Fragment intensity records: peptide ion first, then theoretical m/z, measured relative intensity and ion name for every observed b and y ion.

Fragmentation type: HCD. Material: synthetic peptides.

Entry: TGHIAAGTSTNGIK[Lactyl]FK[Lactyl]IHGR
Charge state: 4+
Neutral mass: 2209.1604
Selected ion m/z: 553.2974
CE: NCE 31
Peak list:
515.296 (999) = y7(2+)
369.199 (658) = y3
600.348 (639) = y9(2+)
657.370 (629) = y10(2+)
551.294 (613) = b6
682.399 (573) = y5
829.468 (510) = y6
296.135 (504) = b3
232.140 (436) = y2
175.119 (429) = y1
415.238 (358) = y6(2+)
409.219 (348) = b4
482.283 (339) = y4
1029.584 (308) = y7
709.363 (294) = b8
480.257 (273) = b5
159.076 (232) = b2
707.894 (228) = y11(2+)
571.838 (223) = y8(2+)
553.965 (205) = y14(3+)
608.315 (186) = b7
691.357 (185) = b14(2+)
355.185 (148) = b8(2+)
501.276 (141) = y12(3+)
228.138 (113) = y5(3+)
534.757 (91) = b12(2+)
901.481 (60) = y16(2+)
341.703 (59) = y5(2+)
400.568 (59) = y9(3+)
304.661 (53) = b7(2+)
751.410 (51) = y12(2+)
381.561 (27) = y8(3+)
343.866 (26) = y7(3+)
1199.690 (24) = y9
796.395 (17) = b9
921.491 (12) = b17(2+)
END

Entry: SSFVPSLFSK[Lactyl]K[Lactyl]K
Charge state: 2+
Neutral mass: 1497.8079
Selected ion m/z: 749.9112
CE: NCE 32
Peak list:
1078.614 (999) = y8
322.140 (543) = b3
147.113 (533) = y1
781.445 (234) = y5
539.811 (221) = y8(2+)
634.377 (126) = y4
981.562 (116) = y7
347.229 (102) = y2
421.208 (84) = b4
894.529 (63) = y6
589.345 (62) = y9(2+)
865.445 (61) = b8
1177.683 (43) = y9
547.345 (43) = y3
1324.751 (13) = y10
447.768 (11) = y6(2+)
1152.594 (5) = b10
END

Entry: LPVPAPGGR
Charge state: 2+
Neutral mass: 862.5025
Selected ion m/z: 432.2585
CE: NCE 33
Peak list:
554.305 (999) = y6
211.144 (321) = b2
386.215 (196) = y4
653.373 (141) = y7
277.656 (131) = y6(2+)
175.119 (86) = y1
750.426 (69) = y8
457.252 (53) = y5
310.213 (31) = b3
193.611 (30) = y4(2+)
229.130 (20) = y5(2+)
327.190 (7) = y7(2+)
289.162 (7) = y3
375.716 (4) = y8(2+)
232.140 (4) = y2
407.265 (2) = b4
END

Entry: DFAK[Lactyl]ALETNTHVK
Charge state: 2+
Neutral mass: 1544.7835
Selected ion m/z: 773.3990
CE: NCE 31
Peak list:
1012.542 (999) = y9
263.103 (973) = b2
941.505 (821) = y8
334.140 (543) = b3
147.113 (532) = y1
642.351 (324) = y11(2+)
605.293 (259) = b5
1212.658 (253) = y10
534.256 (226) = b4
699.378 (223) = y6
828.421 (206) = y7
246.181 (169) = y2
484.288 (169) = y4
606.833 (137) = y10(2+)
424.213 (83) = b7(2+)
383.240 (50) = y3
715.886 (45) = y12(2+)
1283.695 (34) = y11
582.283 (21) = b10(2+)
598.331 (19) = y5
471.256 (8) = y8(2+)
1399.685 (7) = b12
END

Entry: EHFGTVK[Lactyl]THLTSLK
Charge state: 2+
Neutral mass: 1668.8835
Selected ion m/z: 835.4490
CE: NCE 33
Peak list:
267.109 (999) = b2
1403.789 (392) = y12
414.177 (384) = b3
1256.721 (325) = y11
347.229 (188) = y3
147.113 (164) = y1
799.467 (161) = y7
448.277 (148) = y4
999.583 (147) = y8
698.420 (126) = y6
1098.652 (112) = y9
770.928 (96) = y13(2+)
1199.699 (85) = y10
561.361 (77) = y5
260.197 (72) = y2
671.315 (55) = b6
871.431 (44) = b7
1222.621 (37) = b10
572.246 (35) = b5
702.398 (32) = y12(2+)
628.864 (24) = y11(2+)
END

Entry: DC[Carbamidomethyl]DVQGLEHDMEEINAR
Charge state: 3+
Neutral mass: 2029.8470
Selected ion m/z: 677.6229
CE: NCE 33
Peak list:
391.092 (999) = b3
977.436 (819) = y8
707.325 (700) = y12(2+)
557.751 (613) = y9(2+)
276.065 (606) = b2
1114.495 (575) = y9
862.409 (568) = y7
878.402 (560) = y15(2+)
175.119 (371) = y1
731.368 (310) = y6
1243.537 (305) = y10
473.283 (299) = y4
602.326 (291) = y5
820.888 (230) = y14(2+)
1413.643 (181) = y12
360.199 (180) = y3
771.354 (148) = y13(2+)
622.272 (131) = y10(2+)
490.160 (97) = b4
678.814 (93) = y11(2+)
246.156 (89) = y2
1356.621 (61) = y11
END